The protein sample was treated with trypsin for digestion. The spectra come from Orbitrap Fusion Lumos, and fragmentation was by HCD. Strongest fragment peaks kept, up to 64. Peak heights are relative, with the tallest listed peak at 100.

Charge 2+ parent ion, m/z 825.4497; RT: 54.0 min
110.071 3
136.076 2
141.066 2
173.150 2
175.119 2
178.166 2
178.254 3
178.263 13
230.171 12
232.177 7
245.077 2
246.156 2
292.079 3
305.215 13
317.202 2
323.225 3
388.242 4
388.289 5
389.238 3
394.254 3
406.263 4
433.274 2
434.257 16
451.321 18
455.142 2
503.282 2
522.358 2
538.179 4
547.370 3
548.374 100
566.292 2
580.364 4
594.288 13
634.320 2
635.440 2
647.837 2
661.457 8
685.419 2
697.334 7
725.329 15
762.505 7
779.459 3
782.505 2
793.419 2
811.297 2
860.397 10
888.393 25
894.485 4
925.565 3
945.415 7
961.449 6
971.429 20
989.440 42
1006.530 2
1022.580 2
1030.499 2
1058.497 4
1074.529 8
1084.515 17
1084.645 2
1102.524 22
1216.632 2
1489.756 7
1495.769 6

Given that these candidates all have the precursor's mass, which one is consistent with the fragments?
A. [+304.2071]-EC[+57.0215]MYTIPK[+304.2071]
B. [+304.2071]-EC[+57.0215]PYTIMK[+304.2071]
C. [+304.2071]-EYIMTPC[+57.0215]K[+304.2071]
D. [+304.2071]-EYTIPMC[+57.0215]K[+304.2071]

Final answer: A, [+304.2071]-EC[+57.0215]MYTIPK[+304.2071]. b and y ion matches: 12 for A, 4 for B, 3 for C and 3 for D.

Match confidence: very high, 99%
Peak labels: y1 (451.321), y2 (548.374), y3 (661.457), y4 (762.505), y5 (925.565), y7 (1216.632), b1 (434.257), b2 (594.288), b3 (725.329), b4 (888.393), b5 (989.440), b6 (1102.524), b5-H2O (971.429), b6-H2O (1084.515), a1 (406.263), a2 (566.292), a3 (697.334), a4 (860.397), a5 (961.449), a6 (1074.529), int C[+57.0215]M (292.079), int C[+57.0215]MY (455.142), imm Y (136.076), intact tag (305.215)